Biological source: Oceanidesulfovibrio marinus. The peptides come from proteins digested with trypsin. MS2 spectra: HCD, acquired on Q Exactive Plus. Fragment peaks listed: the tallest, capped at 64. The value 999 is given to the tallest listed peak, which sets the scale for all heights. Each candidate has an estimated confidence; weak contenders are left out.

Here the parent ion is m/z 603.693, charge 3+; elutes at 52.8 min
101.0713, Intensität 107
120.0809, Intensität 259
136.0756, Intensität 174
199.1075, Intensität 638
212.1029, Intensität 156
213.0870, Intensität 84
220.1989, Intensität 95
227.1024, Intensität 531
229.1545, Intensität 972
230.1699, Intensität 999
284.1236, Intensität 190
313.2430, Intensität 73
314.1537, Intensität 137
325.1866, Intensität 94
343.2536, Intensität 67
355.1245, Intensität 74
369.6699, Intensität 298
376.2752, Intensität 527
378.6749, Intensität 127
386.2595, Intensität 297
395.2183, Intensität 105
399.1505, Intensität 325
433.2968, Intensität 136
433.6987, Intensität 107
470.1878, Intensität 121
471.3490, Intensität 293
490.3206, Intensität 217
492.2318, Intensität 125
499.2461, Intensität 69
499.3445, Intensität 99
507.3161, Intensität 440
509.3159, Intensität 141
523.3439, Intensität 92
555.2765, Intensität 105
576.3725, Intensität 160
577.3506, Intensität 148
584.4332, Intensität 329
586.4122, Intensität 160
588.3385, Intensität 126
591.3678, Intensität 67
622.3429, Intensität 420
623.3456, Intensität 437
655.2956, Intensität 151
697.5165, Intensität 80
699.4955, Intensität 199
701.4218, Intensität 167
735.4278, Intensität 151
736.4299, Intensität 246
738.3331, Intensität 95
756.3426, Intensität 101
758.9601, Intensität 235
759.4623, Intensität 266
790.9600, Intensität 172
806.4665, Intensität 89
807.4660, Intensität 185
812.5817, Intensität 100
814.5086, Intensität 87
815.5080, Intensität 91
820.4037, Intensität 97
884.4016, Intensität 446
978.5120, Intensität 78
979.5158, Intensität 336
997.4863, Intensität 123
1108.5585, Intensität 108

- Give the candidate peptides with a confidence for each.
  (tmt)-M(ox)DYTQILLK(tmt)PL
Chance of being right: 99%

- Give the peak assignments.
  230.1699 cleaved tag; 229.1545 y2; 884.4016 b5; 584.4332 LLK(tmt) internal; 699.4955 y4; 136.0756 imm Y; 790.9600 b9++; 586.4122 y3; 655.2956 b3; 492.2318 b2; 997.4863 b6; 101.0713 imm Q; 756.3426 b4; 812.5817 y5; 820.4037 b5-CH4SO; 738.3331 b4-H2O; 697.5165 ILLK(tmt) internal

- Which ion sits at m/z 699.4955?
  The peak at m/z 699.4955 is assigned to y4, which represents the last 4 residues (LKPL), charge 1+.

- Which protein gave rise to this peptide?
  Large ribosomal subunit protein uL23 (rplW, A0A6P1ZCS1), residues 1 to 11.